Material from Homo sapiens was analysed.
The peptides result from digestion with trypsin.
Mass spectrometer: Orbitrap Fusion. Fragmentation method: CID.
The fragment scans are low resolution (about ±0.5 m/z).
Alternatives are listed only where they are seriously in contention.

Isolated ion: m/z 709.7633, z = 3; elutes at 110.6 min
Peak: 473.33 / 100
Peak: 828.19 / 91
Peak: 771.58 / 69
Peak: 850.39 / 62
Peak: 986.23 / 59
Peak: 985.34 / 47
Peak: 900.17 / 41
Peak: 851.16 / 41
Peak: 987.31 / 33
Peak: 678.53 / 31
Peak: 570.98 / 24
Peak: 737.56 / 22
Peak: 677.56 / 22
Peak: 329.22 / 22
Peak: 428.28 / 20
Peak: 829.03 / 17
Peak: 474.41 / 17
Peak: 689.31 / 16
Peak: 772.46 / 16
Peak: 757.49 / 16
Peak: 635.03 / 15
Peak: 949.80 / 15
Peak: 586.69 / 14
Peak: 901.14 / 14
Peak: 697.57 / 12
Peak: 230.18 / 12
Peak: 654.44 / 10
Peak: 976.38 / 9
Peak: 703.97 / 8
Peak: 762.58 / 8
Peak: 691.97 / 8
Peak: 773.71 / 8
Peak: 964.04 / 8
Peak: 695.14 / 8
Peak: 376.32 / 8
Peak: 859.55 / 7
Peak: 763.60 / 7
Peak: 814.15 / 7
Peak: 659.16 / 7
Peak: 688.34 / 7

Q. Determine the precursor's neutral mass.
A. (m/z − 1.00728) × 3 = 2126.268 Da.

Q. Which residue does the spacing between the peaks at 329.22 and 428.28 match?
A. Measured gap 99.06 versus residue mass 99.07: a match to valine (V).

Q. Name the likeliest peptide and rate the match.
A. [+229.1629]-VVPEK[+229.1629]EQSWIPK[+229.1629]
Assignment confidence: 0.99
Lower-ranked matches: none

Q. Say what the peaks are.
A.
mz,ion
329.22,b1
376.32,y1
428.28,b2
473.33,y2
474.41,y2 13C
570.98,b6^2
635.03,b7^2
654.44,b4
678.53,b8^2
703.97,parent-18^3
737.56,y8^2
762.58,b9-18^2
771.58,b9^2
772.46,y4
828.19,b10^2
850.39,y10^2
859.55,y5
900.17,y11^2

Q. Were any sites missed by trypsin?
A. No cut occurred after K5, so the count is 1.

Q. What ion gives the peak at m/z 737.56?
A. You are looking at y8^2 at m/z 737.56, which corresponds to the last 8 residues (KEQSWIPK), charge 2+.